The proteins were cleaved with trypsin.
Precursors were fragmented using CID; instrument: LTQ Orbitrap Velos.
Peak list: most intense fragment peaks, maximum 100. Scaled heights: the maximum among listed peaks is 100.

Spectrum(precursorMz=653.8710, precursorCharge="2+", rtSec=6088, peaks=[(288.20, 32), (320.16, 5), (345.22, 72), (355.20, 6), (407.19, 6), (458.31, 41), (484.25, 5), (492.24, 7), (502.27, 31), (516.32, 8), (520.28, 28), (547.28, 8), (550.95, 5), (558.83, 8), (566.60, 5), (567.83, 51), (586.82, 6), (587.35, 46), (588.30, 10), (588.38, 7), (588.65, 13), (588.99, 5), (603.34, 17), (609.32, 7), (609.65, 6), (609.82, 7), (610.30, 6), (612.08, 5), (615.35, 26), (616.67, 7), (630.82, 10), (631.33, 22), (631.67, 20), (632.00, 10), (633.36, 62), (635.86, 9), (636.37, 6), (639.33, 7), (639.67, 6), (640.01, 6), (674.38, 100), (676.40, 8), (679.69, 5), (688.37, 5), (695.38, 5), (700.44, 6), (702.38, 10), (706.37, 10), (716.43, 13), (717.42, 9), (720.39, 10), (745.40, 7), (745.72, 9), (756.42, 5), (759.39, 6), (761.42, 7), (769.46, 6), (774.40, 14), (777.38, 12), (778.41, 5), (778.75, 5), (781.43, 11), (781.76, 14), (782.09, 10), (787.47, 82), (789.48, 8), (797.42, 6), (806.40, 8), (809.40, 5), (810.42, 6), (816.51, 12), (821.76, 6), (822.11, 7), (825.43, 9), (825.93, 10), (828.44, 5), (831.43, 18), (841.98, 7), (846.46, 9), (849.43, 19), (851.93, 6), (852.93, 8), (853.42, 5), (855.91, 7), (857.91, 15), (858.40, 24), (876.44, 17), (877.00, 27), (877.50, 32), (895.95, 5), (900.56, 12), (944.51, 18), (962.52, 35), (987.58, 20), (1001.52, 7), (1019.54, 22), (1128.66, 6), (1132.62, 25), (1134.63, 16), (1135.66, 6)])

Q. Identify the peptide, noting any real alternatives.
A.
1) TAFSLLSQ[+0.9840]LGIR (0.99)

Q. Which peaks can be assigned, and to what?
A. {"y2": 288.20, "b3": 320.16, "y3": 345.22, "b4": 407.19, "y4": 458.31, "b5-H2O": 502.27, "b5": 520.28, "y10-H2O²⁺": 558.83, "y10²⁺": 567.83, "y5": 587.35, "y11²⁺": 603.34, "b6-H2O": 615.35, "b6": 633.36, "y6": 674.38, "b7-H2O": 702.38, "b7": 720.39, "y7-H2O": 769.46, "y7": 787.47, "b8-H2O": 831.43, "b8": 849.43, "y8": 900.56, "b9-H2O": 944.51, "b9": 962.52, "y9": 987.58, "b10-H2O": 1001.52, "b10": 1019.54, "b11": 1132.62}